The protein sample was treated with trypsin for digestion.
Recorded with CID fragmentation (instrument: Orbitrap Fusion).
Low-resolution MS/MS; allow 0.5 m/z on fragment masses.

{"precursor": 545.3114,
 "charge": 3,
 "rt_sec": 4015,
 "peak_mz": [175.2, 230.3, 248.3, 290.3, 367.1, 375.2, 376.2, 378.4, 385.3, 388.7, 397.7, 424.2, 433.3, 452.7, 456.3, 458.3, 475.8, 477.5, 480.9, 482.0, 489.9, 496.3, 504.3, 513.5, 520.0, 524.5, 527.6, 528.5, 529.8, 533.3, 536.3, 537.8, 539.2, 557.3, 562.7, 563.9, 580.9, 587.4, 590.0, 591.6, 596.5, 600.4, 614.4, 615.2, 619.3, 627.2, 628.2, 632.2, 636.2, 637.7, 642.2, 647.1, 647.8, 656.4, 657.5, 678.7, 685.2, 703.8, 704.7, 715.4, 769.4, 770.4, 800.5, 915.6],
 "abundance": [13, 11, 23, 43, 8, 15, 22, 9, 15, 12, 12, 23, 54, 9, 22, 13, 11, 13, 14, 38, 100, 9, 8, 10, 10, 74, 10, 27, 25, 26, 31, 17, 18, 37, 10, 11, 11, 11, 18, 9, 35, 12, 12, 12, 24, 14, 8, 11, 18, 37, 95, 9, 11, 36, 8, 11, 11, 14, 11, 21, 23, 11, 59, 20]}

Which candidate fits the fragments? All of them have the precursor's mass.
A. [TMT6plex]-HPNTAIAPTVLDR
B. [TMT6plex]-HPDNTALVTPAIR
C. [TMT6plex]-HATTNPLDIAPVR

The answer is B. Match counts for b and y ions: 4 for A, 14 for B and 5 for C.

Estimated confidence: 99%
Identified fragments: 489.9 b7++, 433.3 b6++, 290.3 b3++, 557.3 y5, 656.4 y6, 528.5 y10++, 769.4 y7, 456.3 y4, 590.0 b9++, 385.3 y7++, 175.2 y1, 397.7 b5++, 770.4 y7 M+1, 367.1 b1, 657.5 y6 M+1